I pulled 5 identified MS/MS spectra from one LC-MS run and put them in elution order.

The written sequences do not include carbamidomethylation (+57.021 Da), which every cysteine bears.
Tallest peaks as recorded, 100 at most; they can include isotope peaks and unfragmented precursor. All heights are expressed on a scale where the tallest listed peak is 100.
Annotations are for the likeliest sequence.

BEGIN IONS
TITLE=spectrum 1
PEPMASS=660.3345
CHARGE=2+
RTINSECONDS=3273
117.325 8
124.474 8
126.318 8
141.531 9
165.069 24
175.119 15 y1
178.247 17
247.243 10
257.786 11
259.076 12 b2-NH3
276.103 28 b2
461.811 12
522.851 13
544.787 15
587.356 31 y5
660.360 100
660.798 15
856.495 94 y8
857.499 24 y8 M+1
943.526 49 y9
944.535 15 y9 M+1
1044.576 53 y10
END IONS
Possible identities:
1) M(+15.99)QTSPTAPTTLR (confidence 0.90)
Mods: oxidation on M1
Calculated monoisotopic mass: 1318.6551 Da
Cleavages seen: 5 of 11
Residues whose order the peaks leave open: M1-Q2, P5-A7, P8-L11

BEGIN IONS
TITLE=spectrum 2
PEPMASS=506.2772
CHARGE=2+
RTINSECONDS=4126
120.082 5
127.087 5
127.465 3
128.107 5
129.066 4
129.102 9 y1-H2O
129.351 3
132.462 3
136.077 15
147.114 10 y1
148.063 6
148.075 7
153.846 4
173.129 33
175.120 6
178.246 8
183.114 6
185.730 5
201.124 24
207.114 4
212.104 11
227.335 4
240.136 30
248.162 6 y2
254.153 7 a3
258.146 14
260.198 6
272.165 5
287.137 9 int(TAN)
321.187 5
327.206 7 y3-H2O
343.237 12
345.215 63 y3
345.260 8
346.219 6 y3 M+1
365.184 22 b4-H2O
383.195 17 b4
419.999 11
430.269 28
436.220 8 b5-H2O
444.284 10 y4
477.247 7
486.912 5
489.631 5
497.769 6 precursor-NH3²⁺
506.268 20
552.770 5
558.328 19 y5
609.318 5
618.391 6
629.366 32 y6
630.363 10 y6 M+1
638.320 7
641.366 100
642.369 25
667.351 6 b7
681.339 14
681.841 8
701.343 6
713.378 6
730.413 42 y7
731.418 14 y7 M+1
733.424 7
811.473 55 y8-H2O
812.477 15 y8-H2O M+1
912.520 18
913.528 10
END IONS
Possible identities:
1) (-17.03)-QAVTANVPTK (confidence 0.99)
Mods: cyclisation to pyroglutamate on the N-terminus
Calculated monoisotopic mass: 1010.5397 Da
Cleavages seen: 7 of 9
Residues whose order the peaks leave open: Q1-V3

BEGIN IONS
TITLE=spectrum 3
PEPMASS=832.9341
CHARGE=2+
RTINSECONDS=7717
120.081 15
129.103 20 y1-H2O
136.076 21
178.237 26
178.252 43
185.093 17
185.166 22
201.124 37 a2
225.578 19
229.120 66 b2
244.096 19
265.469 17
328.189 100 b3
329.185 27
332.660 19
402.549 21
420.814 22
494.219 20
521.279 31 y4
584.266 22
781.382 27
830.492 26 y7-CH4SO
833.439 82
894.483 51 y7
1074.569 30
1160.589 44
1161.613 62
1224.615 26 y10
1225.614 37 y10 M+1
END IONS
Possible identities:
1) LDVLSNELM(+15.99)INM(+15.99)LK (confidence 0.90)
Mods: oxidation on M9 and oxidation on M12
Calculated monoisotopic mass: 1663.8525 Da
Cleavages seen: 5 of 13
Residues whose order the peaks leave open: L1-D2, S5-E7, L8-I10, N11-K14

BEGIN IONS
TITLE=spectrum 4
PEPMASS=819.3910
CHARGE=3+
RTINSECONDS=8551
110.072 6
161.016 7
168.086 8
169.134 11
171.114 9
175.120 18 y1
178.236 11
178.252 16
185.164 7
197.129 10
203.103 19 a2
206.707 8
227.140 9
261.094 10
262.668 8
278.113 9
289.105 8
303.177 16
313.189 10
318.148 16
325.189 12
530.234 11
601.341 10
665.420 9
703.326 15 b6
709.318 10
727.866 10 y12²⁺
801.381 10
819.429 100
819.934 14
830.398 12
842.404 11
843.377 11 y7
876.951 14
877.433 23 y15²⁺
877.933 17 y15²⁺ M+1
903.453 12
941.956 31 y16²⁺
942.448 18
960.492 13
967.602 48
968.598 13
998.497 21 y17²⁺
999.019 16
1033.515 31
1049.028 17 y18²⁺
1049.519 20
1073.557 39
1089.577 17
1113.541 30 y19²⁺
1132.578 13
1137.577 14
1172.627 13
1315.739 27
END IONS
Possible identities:
1) TEETLEALDRLNLDDFYGEGR (confidence 0.90)
Mods: none
Calculated monoisotopic mass: 2455.1503 Da
Cleavages seen: 8 of 20
Residues whose order the peaks leave open: T1-E2, A7-D9, R10-D14, D15-G20

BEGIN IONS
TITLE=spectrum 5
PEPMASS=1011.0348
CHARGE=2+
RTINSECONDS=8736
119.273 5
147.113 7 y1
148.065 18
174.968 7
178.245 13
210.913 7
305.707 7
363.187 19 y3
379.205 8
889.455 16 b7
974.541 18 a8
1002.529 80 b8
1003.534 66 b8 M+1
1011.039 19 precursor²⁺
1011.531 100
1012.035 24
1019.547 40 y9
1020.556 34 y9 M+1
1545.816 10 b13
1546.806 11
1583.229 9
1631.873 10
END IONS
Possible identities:
1) DLDREFLLPPTTFISEK (confidence 0.90)
Mods: none
Calculated monoisotopic mass: 2020.0517 Da
Cleavages seen: 5 of 16
Residues whose order the peaks leave open: D1-L7, P9-F13, S15-E16

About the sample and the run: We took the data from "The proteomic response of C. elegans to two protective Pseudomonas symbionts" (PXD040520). Biological source: Caenorhabditis elegans. About 1,500 worms per replicate were lysed with SDS/guanidinium buffer, sonicated with glass beads, reduced, alkylated and digested by SP3. Label-free DDA HCD nanoLC-MS/MS used a 2 h gradient on a 50 cm C18 column with an Orbitrap Fusion Lumos. Experimental condition: material: whole body; genotype: wild type; treatment: Pseudomonas lurida MYb11; time: 12 h post L4 (young adult); medium: peptone-free medium plates. Protein cleavage by trypsin. The instrument was Orbitrap Fusion Lumos, and the fragmentation method was HCD.